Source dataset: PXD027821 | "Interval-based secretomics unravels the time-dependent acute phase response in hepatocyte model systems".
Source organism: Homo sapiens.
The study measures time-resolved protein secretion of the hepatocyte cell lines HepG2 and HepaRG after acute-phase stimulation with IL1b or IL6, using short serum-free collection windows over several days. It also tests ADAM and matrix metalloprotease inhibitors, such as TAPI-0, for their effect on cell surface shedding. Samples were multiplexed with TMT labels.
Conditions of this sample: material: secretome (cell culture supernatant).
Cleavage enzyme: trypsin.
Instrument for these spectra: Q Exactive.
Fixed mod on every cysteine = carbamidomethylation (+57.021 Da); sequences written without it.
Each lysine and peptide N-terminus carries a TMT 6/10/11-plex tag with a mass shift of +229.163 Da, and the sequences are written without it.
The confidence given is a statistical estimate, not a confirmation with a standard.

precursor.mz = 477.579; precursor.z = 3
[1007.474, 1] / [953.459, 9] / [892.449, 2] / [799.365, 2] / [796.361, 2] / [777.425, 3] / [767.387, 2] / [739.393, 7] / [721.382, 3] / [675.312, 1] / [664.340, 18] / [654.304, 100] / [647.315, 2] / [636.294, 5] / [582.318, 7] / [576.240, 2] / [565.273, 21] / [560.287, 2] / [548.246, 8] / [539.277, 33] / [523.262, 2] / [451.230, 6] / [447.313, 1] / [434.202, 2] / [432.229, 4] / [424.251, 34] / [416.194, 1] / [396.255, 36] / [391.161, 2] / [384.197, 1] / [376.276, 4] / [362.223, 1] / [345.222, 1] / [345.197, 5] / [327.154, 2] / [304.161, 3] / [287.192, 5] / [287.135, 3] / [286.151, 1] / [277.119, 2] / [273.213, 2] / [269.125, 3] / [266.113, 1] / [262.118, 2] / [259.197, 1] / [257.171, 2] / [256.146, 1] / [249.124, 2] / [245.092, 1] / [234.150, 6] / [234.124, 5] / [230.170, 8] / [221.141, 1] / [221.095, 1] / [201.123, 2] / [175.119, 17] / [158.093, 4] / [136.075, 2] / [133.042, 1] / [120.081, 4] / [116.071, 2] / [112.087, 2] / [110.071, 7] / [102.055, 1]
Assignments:
102.055: imm. E
110.071: imm. H
112.087: imm. R-NH3
120.081: imm. F
158.093: y1-NH3
175.119: y1
230.170: whole tag
234.124: NF-CO internal
249.124: FE-CO internal
259.197: a1
262.118: NF internal
277.119: FE internal
286.151: y2-H2O
287.135: y2-NH3
287.192: b1
304.161: y2
384.197: b5++
391.161: NFE internal
396.255: a2
424.251: b2
434.202: y3-NH3
451.230: y3
539.277: b3
548.246: y4-NH3
565.273: y4
636.294: b4-H2O
647.315: y5-NH3
654.304: b4
664.340: y5
739.393: a5
767.387: b5
777.425: y6
892.449: y7
1007.474: y8
Top hit: GHDDIVNFER
Assignment confidence: 99%
Mods: only the fixed ones; Chemical formula: C59[13C]4H96N17[15N]O20; Calculated mass: 1429.7153 Da; Protein match: Pleckstrin homology domain-containing family A member 7 (PLEKHA7, Q6IQ23); Measured neutral mass: 1429.715 Da